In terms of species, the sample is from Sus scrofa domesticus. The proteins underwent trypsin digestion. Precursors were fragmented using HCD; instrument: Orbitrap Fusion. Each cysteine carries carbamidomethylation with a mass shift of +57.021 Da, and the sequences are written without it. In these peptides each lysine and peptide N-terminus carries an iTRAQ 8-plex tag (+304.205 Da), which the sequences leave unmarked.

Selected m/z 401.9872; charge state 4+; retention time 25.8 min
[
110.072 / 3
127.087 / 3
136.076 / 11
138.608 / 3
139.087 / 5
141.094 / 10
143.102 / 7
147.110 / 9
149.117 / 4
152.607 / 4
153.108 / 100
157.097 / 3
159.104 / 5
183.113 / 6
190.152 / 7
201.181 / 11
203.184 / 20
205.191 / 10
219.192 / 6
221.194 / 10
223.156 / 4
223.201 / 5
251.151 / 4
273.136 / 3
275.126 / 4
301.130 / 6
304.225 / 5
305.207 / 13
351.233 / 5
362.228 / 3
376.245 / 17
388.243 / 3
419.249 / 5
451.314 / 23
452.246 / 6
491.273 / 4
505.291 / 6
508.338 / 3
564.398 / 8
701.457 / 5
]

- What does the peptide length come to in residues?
  Its length is 8 residues.

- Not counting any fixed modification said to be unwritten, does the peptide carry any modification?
  No modifications to list.

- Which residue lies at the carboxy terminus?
  K (lysine).

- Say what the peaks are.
  451.31 = y1 +K; 564.40 = y2 +L; 701.46 = y3 +H; 351.23 = y3++; 251.15 = y5++++ +YH; 376.25 = b1 +A; 505.29 = b2 +E; 110.07 = H immonium; 136.08 = Y immonium

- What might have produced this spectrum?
  AEVYHHLK
Est. probability: 99%